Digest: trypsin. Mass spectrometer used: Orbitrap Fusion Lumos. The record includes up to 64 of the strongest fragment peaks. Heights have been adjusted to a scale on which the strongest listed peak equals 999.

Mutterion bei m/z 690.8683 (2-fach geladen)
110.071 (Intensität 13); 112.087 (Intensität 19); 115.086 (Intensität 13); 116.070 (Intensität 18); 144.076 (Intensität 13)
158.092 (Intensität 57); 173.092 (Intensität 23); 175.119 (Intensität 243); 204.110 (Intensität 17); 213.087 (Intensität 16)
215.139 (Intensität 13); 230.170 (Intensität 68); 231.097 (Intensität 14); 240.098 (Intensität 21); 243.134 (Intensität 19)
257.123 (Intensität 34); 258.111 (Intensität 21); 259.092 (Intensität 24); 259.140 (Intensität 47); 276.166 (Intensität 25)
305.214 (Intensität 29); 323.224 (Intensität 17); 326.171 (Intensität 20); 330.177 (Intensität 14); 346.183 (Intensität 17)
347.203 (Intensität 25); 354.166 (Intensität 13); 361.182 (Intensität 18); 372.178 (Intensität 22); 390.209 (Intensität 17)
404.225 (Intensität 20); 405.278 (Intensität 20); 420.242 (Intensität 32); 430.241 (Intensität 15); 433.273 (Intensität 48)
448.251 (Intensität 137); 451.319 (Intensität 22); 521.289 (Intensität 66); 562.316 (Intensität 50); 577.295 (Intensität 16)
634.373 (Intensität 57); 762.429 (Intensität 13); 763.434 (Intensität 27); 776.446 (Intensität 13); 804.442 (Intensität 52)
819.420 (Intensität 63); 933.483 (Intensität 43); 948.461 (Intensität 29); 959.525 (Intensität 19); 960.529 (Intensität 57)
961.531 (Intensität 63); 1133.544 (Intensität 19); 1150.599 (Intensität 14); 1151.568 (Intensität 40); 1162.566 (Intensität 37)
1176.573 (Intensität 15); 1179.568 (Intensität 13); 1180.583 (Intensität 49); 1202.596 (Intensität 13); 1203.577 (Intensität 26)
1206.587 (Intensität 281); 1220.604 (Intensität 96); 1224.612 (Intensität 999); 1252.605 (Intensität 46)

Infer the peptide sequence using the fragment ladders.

Charge 2+ and m/z 690.8683 put the neutral mass of the precursor at 1379.722 Da.

From the C-terminus, the y series, with water plus one proton (19.018) as its origin:
y1 175.119: +156.101 = R
y2 276.166: +101.047 = T
y3 347.203: +71.037 = A
y4 448.251: +101.048 = T
y5 577.295: +129.044 = E
y7 819.420: +242.125 = possibly E + L/I
y8 948.461: +129.041 = E
The whole peptide (MH+) lies 432.27 above the last y ion, matching Q with the terminal +304.21

b ladder, read from the N-terminal end, beginning with a proton (1.007):
b1 433.273: +432.266 = Q with the terminal +304.21
b2 562.316: +129.043 = E
b4 804.442: +242.126 = possibly E + L/I
b5 933.483: +129.041 = E

Putting the steps together: (+304.21)-QE{242.126}ETATR. This is not a full sequence.

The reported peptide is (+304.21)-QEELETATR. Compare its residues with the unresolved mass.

242.126: EL, 242.127 by calculation
The whole peptide comes to 1379.722 Da, against 1379.722 measured.

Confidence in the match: 99%
Fragment ions:
- 175.119: y1
- 448.251: y4
- 819.420: y7
- 158.092: y1-NH3
- 804.442: b4
- 562.316: b2
- 433.273: b1
- 259.140: y2-NH3
- 933.483: b5
- 948.461: y8
- 305.214: intact tag
- 347.203: y3
- 276.166: y2
- 372.178: internal EEL
- 405.278: a1
- 112.087: imm. R-NH3
- 577.295: y5
- 430.241: y4-H2O
- 330.177: y3-NH3
- 354.166: internal EEL-H2O
- 776.446: a4
Probable second peptide in the scan: (+304.21)-DTIQQVSQR (2+), giving y3 390.209, b2 521.289, b3 634.373, b4 762.429, y8 959.525